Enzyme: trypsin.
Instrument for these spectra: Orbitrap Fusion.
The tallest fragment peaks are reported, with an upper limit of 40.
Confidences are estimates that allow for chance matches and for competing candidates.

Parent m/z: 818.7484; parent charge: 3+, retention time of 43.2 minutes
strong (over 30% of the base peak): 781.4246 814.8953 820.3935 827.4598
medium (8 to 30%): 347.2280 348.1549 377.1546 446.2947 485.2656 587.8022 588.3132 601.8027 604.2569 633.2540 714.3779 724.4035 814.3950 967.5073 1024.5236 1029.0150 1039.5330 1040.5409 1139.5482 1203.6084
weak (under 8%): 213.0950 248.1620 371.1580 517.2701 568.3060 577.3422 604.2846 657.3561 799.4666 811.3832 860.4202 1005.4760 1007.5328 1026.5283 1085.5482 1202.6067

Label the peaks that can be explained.
248.1620 [y2] | 347.2280 [y3] | 446.2947 [y4] | 577.3422 [y5] | 724.4035 [y6] | 781.4246 [y7] | 967.5073 [y8] | 1024.5236 [y9] | 1139.5482 [y10] | 814.3950 [y14²⁺] | 485.2656 [b5] | 657.3561 [b7] | 714.3779 [b8] | 827.4598 [b9] | 1039.5330 [b11] | 1202.6067 [b12] | 601.8027 [b12²⁺] | 568.3060 [b6-H2O] | 799.4666 [a9] | 604.2569 [internal PDYIN[Deamidated]] | 814.8953 [y14²⁺ 13C] | 1040.5409 [b11 13C]

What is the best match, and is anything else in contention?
{"KEAGVTAGLPDYIN[Deamidated]GWGFMVVTK": "99%"}

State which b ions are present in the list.
b5, b7, b8, b9, b11 and b12.

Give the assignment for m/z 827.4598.
Identity of m/z 827.4598: b9 - the first 9 residues (KEAGVTAGL), charge 1+.